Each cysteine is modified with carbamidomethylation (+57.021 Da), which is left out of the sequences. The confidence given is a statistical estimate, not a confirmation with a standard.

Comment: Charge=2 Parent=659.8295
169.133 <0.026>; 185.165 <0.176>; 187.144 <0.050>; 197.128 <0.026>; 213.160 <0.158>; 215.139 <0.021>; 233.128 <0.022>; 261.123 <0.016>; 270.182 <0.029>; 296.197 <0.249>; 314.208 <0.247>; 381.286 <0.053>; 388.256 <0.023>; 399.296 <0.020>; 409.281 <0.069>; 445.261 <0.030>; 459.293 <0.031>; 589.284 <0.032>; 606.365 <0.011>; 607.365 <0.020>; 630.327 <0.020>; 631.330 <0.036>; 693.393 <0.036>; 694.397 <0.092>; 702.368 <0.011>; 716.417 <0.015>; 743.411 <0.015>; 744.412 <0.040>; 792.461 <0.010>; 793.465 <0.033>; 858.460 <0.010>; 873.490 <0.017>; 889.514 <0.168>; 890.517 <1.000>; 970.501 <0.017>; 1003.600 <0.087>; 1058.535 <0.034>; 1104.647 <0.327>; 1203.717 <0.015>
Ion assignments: 589.284 y5 | 702.368 y6 +I | 858.460 y8 +GV | 1058.535 y10 +AE | 261.123 b2 +PY | 233.128 a2
Suggested sequence: PYAEGVIPDETK (prob. 0.75)

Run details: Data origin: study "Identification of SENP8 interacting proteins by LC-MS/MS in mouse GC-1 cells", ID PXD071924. The sample derives from Mus musculus. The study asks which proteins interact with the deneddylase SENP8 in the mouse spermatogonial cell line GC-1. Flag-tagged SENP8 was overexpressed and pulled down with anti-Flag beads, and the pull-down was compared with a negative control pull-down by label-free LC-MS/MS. The sample: strain: GC-1 spermatogonial cell line; material: cell lysate; genotype: Flag-SENP8 overexpression; extract: anti-Flag immunoprecipitation, in-gel digest. Proteins were proteolysed with trypsin. Run on Orbitrap Fusion Lumos. Fragment peaks have been charge-reduced to 1+ wherever their charge could be determined.